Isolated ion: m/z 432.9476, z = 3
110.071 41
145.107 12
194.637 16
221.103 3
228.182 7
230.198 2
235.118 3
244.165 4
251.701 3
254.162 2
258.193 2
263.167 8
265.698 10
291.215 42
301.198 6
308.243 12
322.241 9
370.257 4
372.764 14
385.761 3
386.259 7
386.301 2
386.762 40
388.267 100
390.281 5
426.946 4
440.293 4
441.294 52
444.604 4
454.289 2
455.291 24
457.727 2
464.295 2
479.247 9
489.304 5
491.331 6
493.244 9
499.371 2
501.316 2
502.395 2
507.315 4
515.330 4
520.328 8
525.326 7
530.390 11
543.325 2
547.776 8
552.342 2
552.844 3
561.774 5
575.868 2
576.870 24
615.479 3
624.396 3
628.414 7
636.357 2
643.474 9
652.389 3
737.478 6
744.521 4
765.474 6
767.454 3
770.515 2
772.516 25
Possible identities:
  [iTRAQ4plex]-LK[iTRAQ4plex]LEHPK[iTRAQ4plex], firm
Molecular formula: C52[13C]9H105N14[15N]3O13
Calculated monoisotopic mass: 1295.8291 Da
Error: -6.2 ppm
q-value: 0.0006
Organism: Homo sapiens
Observed mass: 1295.821 Da
Residues the ladder does not order: none
Ion assignments: 110.071 Imm-H | 145.107 whole tag | 194.637 y2++ | 230.198 a1+ | 235.118 internal HP | 258.193 b1+ | 263.167 y3++ | 265.698 b2++ | 291.215 y1+ | 322.241 b3++ | 370.257 y2-H2O+ | 386.762 b4++ | 388.267 y2+ | 426.946 parent-H2O+++ | 455.291 b5++ | 502.395 a2+ | 507.315 y3-H2O+ | 515.330 internal K[iTRAQ4plex]LE | 520.328 y6++ | 525.326 y3+ | 530.390 b2+ | 615.479 a3+ | 636.357 y4-H2O+ | 643.474 b3+ | 652.389 internal K[iTRAQ4plex]LEH | 744.521 a4+ | 767.454 y5+ | 772.516 b4+

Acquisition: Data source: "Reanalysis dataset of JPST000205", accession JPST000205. This sample is of Homo sapiens origin. Recorded for this sample: strain: HCT116; material: cells; health: colorectal cancer; itraq mix: metastatic clone (116, 117) vs non-metastatic parent clone (114, 115). The protease here was trypsin. Instrument: LTQ Orbitrap Velos.